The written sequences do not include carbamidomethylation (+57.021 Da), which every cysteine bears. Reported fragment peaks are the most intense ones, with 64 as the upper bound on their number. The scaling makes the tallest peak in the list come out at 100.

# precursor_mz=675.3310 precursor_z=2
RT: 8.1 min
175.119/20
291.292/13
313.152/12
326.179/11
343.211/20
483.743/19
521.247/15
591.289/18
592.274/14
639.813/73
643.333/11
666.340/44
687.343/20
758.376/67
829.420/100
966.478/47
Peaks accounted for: 175.119 [y1] | 343.211 [y3] | 687.343 [y7] | 758.376 [y8] | 829.420 [y9] | 966.478 [y10] | 483.743 [y10++] | 591.289 [y13++] | 639.813 [y14++] | 313.152 [b4] | 521.247 [b6] | 326.179 [y3-NH3]
Candidate: APGSAHAAGTGEPAR
Chance of being right: 99%
Molecular formula: C55H88N20O20
Bonds covered: 9 of 14
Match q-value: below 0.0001
Measured neutral mass: 1348.647 Da
Order taken from the database: G3-S4, G9-E12, P13-A14

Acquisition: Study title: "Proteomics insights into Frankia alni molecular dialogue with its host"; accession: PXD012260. Source organism: Frankia alni ACN14a. Sample details: strain: ACN14a. Cleaved with trypsin. The mass spectrometer used for acquisition was Q Exactive.